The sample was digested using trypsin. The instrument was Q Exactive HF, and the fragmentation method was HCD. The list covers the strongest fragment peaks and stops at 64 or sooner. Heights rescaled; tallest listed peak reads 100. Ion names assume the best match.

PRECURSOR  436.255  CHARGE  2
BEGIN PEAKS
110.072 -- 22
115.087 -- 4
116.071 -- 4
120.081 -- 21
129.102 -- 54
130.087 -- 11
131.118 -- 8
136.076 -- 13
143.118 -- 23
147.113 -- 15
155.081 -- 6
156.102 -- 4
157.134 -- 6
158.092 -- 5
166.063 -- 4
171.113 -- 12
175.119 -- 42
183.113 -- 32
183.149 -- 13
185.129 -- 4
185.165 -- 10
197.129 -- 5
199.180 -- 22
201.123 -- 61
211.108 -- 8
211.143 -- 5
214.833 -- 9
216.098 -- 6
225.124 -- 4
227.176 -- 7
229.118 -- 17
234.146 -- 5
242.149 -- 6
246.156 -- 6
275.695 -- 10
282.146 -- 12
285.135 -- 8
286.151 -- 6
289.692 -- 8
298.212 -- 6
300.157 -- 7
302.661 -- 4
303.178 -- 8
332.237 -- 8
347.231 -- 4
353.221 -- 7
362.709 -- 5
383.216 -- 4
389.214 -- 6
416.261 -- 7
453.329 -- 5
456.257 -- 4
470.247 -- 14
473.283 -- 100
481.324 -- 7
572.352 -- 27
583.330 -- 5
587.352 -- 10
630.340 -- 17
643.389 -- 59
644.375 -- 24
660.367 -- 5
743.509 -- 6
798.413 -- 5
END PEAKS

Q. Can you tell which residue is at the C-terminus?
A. R (arginine).

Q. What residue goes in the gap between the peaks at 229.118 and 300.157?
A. Gap 71.039: alanine (A), residue mass 71.037.

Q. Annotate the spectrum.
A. y1 +R at 175.119, y2 +Q at 303.178, y3 +L at 416.261, y4 +G at 473.283, y5 +V at 572.352, y6 +A at 643.389, b2 +EV at 229.118, b3 +A at 300.157, y1-NH3 at 158.092, y2-NH3 at 286.151, y4-NH3 at 456.257, b2-H2O at 211.108, b3-H2O at 282.146, a2 at 201.123, int(VA-CO) at 143.118, int(VA) at 171.113, int(LQ) at 242.149

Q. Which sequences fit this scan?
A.
1) EVAVGLQR, 0.99

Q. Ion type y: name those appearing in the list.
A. y1, y2, y3, y4, y5 and y6.

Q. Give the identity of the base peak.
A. The ion observed at m/z 473.283 is y4. It represents the last 4 residues (GLQR), charge 1+.

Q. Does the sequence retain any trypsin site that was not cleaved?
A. It has none.